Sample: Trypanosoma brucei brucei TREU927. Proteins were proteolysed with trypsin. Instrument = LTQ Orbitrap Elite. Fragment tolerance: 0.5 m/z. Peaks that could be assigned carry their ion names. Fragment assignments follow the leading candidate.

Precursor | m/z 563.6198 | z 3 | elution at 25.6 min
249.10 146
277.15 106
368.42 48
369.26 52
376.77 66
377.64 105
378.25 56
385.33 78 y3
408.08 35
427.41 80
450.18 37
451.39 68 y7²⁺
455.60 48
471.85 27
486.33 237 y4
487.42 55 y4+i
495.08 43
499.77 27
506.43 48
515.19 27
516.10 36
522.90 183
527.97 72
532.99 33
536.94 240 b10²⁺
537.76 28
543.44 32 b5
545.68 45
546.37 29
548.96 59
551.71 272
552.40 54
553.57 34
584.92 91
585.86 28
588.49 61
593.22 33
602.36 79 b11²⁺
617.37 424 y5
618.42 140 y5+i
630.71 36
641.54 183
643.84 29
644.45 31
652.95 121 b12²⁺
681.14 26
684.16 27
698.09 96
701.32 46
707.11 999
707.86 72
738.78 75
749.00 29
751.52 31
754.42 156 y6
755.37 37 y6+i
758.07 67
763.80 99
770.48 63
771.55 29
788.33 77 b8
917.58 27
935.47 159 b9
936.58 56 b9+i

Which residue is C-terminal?
R, arginine.

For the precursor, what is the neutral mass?
Taking the proton mass 1.00728 off the m/z and then multiplying by 3 gives 1687.838 Da.

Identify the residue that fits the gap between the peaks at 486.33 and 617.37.
With a residue mass of 131.04, methionine (M) matches the gap of 131.04.

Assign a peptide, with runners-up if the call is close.
GRDTLGTSFHMTPLR [0.99]

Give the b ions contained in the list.
b5, b8, b9, b10, b11 and b12.

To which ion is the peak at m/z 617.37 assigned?
It is y5 at m/z 617.37: the last 5 residues (MTPLR), charge 1+.

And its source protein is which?
Uncharacterized protein (Tb05.45E22.350, Q57Z41), residues 158 to 172.